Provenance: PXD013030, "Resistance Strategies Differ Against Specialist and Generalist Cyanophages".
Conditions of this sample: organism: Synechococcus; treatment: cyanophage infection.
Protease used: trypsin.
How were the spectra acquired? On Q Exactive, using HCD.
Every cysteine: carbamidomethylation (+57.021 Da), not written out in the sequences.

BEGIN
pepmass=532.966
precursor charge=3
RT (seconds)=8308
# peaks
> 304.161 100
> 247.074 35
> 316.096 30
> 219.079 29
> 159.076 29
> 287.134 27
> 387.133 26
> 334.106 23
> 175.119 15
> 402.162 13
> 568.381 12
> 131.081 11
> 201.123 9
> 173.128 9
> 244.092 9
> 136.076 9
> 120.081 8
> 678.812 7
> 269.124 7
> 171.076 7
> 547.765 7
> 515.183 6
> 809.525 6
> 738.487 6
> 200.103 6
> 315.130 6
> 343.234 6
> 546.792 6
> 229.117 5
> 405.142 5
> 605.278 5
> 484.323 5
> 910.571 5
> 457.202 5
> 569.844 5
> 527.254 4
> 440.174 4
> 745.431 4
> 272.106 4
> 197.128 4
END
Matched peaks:
m/z 343.234: y3
m/z 568.381: y5
m/z 738.487: y7
m/z 809.525: y8
m/z 910.571: y9
m/z 569.844: y11^2
Sequences that fit:
#1 EESIDLTAGIPKPVK: very likely
Mods: none | Calculated monoisotopic mass: 1595.8770 Da | Bonds covered: 6 of 14 | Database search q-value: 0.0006 | Neutral mass: 1595.876 Da